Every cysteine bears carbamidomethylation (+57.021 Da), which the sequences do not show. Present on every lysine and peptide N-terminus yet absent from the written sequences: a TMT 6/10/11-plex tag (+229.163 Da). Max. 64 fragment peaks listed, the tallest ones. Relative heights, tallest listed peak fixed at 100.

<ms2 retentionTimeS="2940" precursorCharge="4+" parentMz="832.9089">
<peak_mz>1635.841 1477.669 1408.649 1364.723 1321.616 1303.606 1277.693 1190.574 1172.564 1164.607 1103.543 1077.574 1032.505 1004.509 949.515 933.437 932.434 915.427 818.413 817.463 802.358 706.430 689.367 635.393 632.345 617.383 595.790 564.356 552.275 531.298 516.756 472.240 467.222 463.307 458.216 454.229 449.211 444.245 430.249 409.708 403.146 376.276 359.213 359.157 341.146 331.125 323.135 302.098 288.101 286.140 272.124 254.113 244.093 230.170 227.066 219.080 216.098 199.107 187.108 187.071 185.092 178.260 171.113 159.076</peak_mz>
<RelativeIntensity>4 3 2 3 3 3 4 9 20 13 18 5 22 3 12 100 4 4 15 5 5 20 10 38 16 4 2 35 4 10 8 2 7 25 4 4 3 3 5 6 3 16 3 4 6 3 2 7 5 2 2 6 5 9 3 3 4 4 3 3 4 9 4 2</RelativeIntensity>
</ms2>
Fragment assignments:
y1 376.276
y2 463.307
y3 564.356
y4 635.393
y5 706.430
y7 949.515
y8 1077.574
y9 1164.607
y10 1277.693
y11 1364.723
y14 1635.841
y18(2+) 1004.509
b1 359.213
b2 430.249
b3 531.298
b4 632.345
b5 689.367
b6 818.413
b7 933.437
b8 1032.505
b9 1103.543
b10 1190.574
b11 1321.616
b12 1408.649
y4-H2O 617.383
y6-NH3 817.463
b7-H2O 915.427
b10-H2O 1172.564
b11-H2O 1303.606
b13-H2O 1477.669
int. TG 159.076
int. VA 171.113
int. SP 185.092
int. GE 187.071
int. PT 199.107
int. SQ 216.098
int. SM 219.080
int. QD 244.093
int. SSP-H2O 254.113
int. SSP 272.124
int. DVA 286.140
int. GED 302.098
int. SQD 331.125
int. PSSS 359.157
int. TGED 403.146
int. PSSSL 472.240
tag ion 230.170
Best match: EATTGEDVASMSSPTPSSSLSQDQAATSK 0.99
Elemental formula: C130[13C]8H228N34[15N]2O56S | Calculated monoisotopic mass: 3327.6030 Da | Mass error: +1.1 ppm | Matched intensity: 86% | Backbone bonds with an ion: 23 of 28 | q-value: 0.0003

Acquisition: The sample was taken from Cricetulus griseus. Proteolysis was carried out with trypsin. The mass spectrometer used was Orbitrap Fusion Lumos, with HCD as the fragmentation method.